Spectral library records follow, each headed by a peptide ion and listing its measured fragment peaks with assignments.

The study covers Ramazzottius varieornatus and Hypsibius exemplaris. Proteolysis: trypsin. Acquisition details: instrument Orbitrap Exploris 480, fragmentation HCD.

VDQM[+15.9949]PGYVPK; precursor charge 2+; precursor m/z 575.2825
127.087:433
129.102:162 "y(1)-H2O"
130.087:42 "y(1)-NH3"
133.060:31
136.076:38 "imm Y"
147.113:189 "y(1)"
155.065:30
155.081:585
167.082:35
169.097:63
173.092:95
183.150:33
187.107:98 "a(2)"
195.077:82
201.087:96
204.134:118
211.144:27
215.102:149 "b(2)"
226.155:135 "y(2)-H2O"
232.130:37
234.148:29
240.171:55
244.095:136
244.166:1000 "y(2)"
258.089:26
259.074:75
268.166:116
276.102:100
290.151:29
303.204:93
318.145:210 "internal PGY"
325.151:28 "b(3)-H2O"
330.690:92 "y(6)^2+"
341.220:24
343.162:367 "b(3)"
343.235:130 "y(3)"
351.204:36
369.216:34
389.218:204
391.127:52 "internal DQM[+15.9949]"
404.214:38
417.214:275 "internal PGYV"
418.226:51
419.121:41
427.725:29
459.230:134
465.182:26 "internal M[+15.9949]PGY"
468.236:43 "y(8)^2+"
472.186:34 "b(4)-H2O"
473.171:25 "b(4)-NH3"
490.199:111 "b(4)"
500.247:24
506.288:23
508.233:48
525.760:31
533.260:38
534.270:31
536.252:33
537.766:28
539.756:34
543.287:84 "prec-CH4SO^2+"
546.765:65
563.319:59 "y(5)"
564.250:80
566.270:34
580.189:24
644.265:23 "b(6)"
660.226:33
660.371:860 "y(6)"
674.300:54
679.265:26
680.290:70
692.311:48
703.521:26
708.267:36
717.343:78
743.398:65
748.366:37
781.340:173
789.300:25
790.326:31
807.408:166 "y(7)"
808.395:27
814.424:33
818.389:176
842.399:91
854.438:47
864.387:28
871.462:28
882.385:416
906.404:30 "b(8)"
918.442:63 "y(8)-NH3"
931.466:71
935.469:51 "y(8)"
948.442:105
949.459:42
986.505:46
995.469:192
1050.495:106 "y(9)"
1060.470:53
Confidence: very strong

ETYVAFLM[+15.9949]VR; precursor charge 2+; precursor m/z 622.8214
130.455:39
136.076:898 "imm Y"
140.071:91
143.118:42
175.119:123 "y(1)"
185.092:91
195.077:96
203.102:94 "a(2)"
213.088:292 "b(2)-H2O"
219.115:44 "internal AF"
231.098:176 "b(2)"
235.145:270 "internal YV-CO"
237.122:49
252.134:55
263.140:85 "internal YV"
274.186:59 "y(2)"
280.529:40
297.208:44
330.146:71
348.155:49
358.140:136
365.218:292
376.152:277 "b(3)-H2O"
394.162:125 "b(3)"
421.223:78 "y(3)"
447.227:72
470.306:93 "y(4)-CH4SO"
475.220:117 "b(4)-H2O"
534.308:173 "y(4)"
611.275:47
617.377:276 "y(5)-CH4SO"
618.371:47
681.373:408 "y(5)"
688.415:719 "y(6)-CH4SO"
740.324:92
752.413:1000 "y(6)"
787.482:248 "y(7)-CH4SO"
851.481:312 "y(7)"
852.496:76
853.407:199
950.538:131
951.555:88
1014.548:132 "y(8)"
Confidence: very strong

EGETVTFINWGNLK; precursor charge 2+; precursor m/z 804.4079
173.128:168
181.136:128
187.070:147 "b(2)"
224.994:115
255.280:119
298.105:156 "b(3)-H2O"
399.151:300 "b(4)-H2O"
431.260:296 "y(4)"
480.211:135
696.872:122
731.382:305 "y(6)"
744.281:124
844.471:450 "y(7)"
991.532:391 "y(8)"
1092.586:1000 "y(9)"
1191.654:221 "y(10)"
1292.703:173 "y(11)"
1305.687:148
1610.882:162
Confidence: very strong